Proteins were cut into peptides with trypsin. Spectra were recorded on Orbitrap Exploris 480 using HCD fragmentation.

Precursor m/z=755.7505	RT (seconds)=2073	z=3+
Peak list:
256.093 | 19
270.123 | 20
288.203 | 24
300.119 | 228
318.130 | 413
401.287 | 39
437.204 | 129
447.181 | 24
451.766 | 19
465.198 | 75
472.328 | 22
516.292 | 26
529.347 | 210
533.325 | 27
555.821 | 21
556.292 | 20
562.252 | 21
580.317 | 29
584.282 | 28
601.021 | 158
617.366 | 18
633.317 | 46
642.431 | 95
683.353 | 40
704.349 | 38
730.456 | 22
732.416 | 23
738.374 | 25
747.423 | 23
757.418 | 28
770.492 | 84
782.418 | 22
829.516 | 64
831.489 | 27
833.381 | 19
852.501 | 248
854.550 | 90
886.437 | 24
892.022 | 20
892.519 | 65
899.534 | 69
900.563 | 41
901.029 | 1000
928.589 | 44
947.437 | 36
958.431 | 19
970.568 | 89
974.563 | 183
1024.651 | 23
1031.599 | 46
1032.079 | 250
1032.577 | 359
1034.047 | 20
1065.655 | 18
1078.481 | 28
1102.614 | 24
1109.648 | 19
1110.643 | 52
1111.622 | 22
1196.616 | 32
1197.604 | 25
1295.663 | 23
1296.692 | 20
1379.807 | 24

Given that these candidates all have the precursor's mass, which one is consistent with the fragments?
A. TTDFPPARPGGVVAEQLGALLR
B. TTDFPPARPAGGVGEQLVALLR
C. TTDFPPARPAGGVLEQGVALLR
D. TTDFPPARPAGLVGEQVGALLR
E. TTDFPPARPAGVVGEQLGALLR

A, that is, TTDFPPARPGGVVAEQLGALLR.

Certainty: secure
Marked peaks:
ion	m/z
y2	288.203
y3	401.287
y4	472.328
y5	529.347
y6	642.431
y7	770.492
y8	899.534
y9	970.568
y14	1379.807
y17^2	852.501
y18^2	901.029
y19^2	974.563
y20^2	1032.079
b3	318.130
b4	465.198
b5	562.252
b8	886.437
b12	1196.616
b13	1295.663
y18-18^2	892.022
y18-17^2	892.519
b3-18	300.119
a4	437.204
y20^2 iso1	1032.577